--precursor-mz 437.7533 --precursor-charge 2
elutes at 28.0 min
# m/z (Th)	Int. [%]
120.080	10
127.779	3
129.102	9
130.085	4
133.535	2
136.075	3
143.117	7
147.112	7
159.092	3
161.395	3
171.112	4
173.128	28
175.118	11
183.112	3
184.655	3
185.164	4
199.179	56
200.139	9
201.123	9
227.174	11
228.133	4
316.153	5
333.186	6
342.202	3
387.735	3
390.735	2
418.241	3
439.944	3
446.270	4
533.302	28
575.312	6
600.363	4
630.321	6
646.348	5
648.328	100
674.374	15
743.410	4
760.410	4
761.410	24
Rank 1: LLDSLASR (confidence 0.99)
Error: +0.1 ppm
Cleavages seen: 6 of 7
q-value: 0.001
Protein match: E3 ubiquitin-protein ligase UBR5 (ubr-5, G5EDT9)
Observed mass: 873.492 Da
Annotated peaks: 648.328 y6, 199.179 a2, 533.302 y5, 173.128 internal-SL-CO, 761.410 y7, 175.118 y1, 227.174 b2, 201.123 internal-SL, 630.321 y6-H2O, 333.186 y3, 316.153 y6-NH3^2, 446.270 y4, 342.202 b3, 183.112 internal-SL-H2O

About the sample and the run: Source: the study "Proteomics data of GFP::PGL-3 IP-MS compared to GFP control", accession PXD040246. Species of origin: Caenorhabditis elegans. The sample: material: embryos; treatment: heat stress (26 °C); extract: GFP-Trap immunoprecipitation. Proteins were proteolysed with trypsin. Fragmentation: HCD; instrument: Orbitrap Exploris 480.